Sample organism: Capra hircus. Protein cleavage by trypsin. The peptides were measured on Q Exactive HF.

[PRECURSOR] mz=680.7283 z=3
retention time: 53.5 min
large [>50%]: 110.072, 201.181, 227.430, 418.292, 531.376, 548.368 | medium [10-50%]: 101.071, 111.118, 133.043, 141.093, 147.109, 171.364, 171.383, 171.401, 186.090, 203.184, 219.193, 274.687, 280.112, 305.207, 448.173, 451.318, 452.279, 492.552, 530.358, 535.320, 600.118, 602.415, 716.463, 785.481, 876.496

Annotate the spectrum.
451.318 [y1 +K[iTRAQ8plex]] | 548.368 [y2 +P] | 274.687 [y2 2+] | 418.292 [b1 +[iTRAQ8plex]-L] | 531.376 [b2 +L] | 602.415 [b3 +A] | 716.463 [b4 +N] | 876.496 [b5 +C[Carbamidomethyl]] | 530.358 [y2-H2O] | 101.071 [immonium Q] | 133.043 [immonium C(cam)]

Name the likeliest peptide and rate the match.
[iTRAQ8plex]-LLANC[Carbamidomethyl]FQVEIPK[iTRAQ8plex]
Assignment confidence: 0.99
Competing matches: none close

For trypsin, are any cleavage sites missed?
No, none.